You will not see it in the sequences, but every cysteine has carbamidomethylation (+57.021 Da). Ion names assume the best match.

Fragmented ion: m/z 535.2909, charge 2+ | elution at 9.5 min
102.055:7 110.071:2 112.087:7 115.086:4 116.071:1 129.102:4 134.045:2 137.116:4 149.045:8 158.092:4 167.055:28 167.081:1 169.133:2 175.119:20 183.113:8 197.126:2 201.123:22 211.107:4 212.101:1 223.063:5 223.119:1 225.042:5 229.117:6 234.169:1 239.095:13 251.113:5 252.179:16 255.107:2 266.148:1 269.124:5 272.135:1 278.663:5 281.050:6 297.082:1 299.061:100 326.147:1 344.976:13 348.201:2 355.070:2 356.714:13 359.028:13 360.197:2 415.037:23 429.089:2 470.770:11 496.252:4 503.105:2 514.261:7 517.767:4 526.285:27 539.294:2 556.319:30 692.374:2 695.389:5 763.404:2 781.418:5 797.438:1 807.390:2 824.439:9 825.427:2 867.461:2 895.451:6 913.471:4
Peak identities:
| m/z | ion |
|---|---|
| 175.119 | y1+ +R |
| 360.197 | y3+ +AN |
| 556.319 | y5+ +PV |
| 278.663 | y5++ |
| 356.714 | y6++ +R |
| 470.770 | y8++ +VE |
| 229.117 | b2+ +EV |
| 514.261 | b4+ +ER |
| 781.418 | b7+ +PVA |
| 895.451 | b8+ +N |
| 158.092 | y1-NH3+ |
| 272.135 | y2-NH3+ |
| 539.294 | y5-NH3+ |
| 695.389 | y6-NH3+ |
| 348.201 | y6-NH3++ |
| 824.439 | y7-NH3+ |
| 211.107 | b2-H2O+ |
| 496.252 | b4-H2O+ |
| 692.374 | b6-H2O+ |
| 763.404 | b7-H2O+ |
| 102.055 | a1+ |
| 201.123 | a2+ |
| 867.461 | a8+ |
| 526.285 | parent-H2O++ |
| 112.087 | imm(R-NH3) |
Hits: {"EVERPVANR": "near certain"}
Molecular formula: C44H76N16O15 | Explained intensity: 41% | Bonds covered: 7 of 8 | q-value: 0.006 | Observed mass: 1068.567 Da

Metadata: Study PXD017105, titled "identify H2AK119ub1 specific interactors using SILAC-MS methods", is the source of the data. Organism: Homo sapiens. The sample: strain: HEK293T; material: nuclear extract pull-down; extract: mononucleosome pull-down, in-gel digest; bait: H2AK119ub1 mononucleosome and unmodified H2A mononucleosome mixed. Cleaved with trypsin. Recorded with HCD fragmentation (instrument: Q Exactive).